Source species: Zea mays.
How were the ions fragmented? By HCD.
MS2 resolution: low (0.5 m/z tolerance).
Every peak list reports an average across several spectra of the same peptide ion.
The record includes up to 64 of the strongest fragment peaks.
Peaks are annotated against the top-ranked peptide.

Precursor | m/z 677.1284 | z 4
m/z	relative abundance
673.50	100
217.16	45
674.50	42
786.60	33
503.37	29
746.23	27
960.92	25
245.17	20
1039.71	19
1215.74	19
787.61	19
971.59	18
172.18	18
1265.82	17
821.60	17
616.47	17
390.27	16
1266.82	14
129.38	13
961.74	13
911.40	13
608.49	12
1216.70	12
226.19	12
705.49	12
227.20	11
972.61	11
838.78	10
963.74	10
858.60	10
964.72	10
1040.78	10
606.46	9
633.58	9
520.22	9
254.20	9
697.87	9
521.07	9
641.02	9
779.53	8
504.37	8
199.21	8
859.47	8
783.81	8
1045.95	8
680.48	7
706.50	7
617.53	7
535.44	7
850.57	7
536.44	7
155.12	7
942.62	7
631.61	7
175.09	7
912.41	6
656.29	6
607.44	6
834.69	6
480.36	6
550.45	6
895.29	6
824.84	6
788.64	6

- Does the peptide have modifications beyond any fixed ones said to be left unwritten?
  None to report.

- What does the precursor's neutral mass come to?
  2704.484 Da [(m/z − 1.00728) × 4].

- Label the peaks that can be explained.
  m/z 175.09: y1
m/z 390.27: y3
m/z 503.37: y4
m/z 616.47: y5
m/z 673.50: y6
m/z 786.60: y7
m/z 942.62: y9
m/z 1039.71: y10
m/z 1265.82: y12
m/z 633.58: y12^2
m/z 746.23: y14^2
m/z 783.81: y22^3
m/z 821.60: y23^3
m/z 245.17: b2
m/z 680.48: b6
m/z 779.53: b7
m/z 850.57: b8
m/z 963.74: b9
m/z 1215.74: b11
m/z 608.49: b11^2
m/z 911.40: b17^2
m/z 960.92: b18^2
m/z 641.02: b18^3
m/z 217.16: a2
m/z 697.87: y13^2 or b20^3
m/z 504.37: y4 13C
m/z 617.53: y5 13C
m/z 674.50: y6 13C
m/z 787.61: y7 13C
m/z 1040.78: y10 13C
m/z 1216.70: b11 13C
m/z 1266.82: y12 13C

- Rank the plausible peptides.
  * MLIGQHVALHDPKPEPGVIGLINTR, confident

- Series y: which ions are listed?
  y1, y3, y4, y5, y6, y7, y9, y10, y12, y14, y22 and y23.

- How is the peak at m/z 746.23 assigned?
  Ion: y14^2. m/z: 746.23. Corresponds to the last 14 residues (PKPEPGVIGLINTR), charge 2+.

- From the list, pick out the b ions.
  b2, b6, b7, b8, b9, b11, b17 and b18.